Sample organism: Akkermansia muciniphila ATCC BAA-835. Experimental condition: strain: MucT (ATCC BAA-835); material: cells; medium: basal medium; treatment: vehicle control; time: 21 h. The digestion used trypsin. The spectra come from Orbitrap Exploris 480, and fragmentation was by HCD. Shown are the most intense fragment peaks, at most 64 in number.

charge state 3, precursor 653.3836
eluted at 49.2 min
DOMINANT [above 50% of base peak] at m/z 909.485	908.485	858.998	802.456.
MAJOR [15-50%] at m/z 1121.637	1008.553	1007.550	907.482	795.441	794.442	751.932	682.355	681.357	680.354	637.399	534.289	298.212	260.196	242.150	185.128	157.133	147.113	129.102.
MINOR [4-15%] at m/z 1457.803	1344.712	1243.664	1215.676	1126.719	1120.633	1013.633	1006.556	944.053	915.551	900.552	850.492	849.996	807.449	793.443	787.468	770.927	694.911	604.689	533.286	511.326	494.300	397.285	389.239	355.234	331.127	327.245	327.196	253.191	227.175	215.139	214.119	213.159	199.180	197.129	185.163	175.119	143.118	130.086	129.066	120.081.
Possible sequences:
1) AGLLTNDFLLLRELELK | very strong, 99%
Modified residues: none; Theoretical neutral mass: 1957.1248 Da; Mass error: +2.1 ppm; Matched intensity: 37%; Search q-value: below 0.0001; Observed mass: 1957.129 Da; Order not fixed by the main ion series: R12-L14
Peak labels: imm(F) 120.081, b2 129.066, y1-H2O 129.102, y1-NH3 130.086, y1 147.113, b3 242.150, y2 260.196, internal TND 331.127, b4 355.234, y3 389.239, y10²⁺ 637.399, y11²⁺ 694.911, y12²⁺ 751.932, y6 787.468, y13²⁺ 802.456, y14-H2O²⁺ 849.996, y14-NH3²⁺ 850.492, y14²⁺ 858.998, y7 900.552, y16²⁺ 944.053, y8 1013.633, y9 1126.719
Likely co-fragmented peptide: ALLVNIFGGIMR/2 at m/z 652.38, with y1 175.119, b2 185.128, b3 298.212, b5 511.326, y5 533.286, y6 680.354, y7 793.443, y8 907.482, y9 1006.556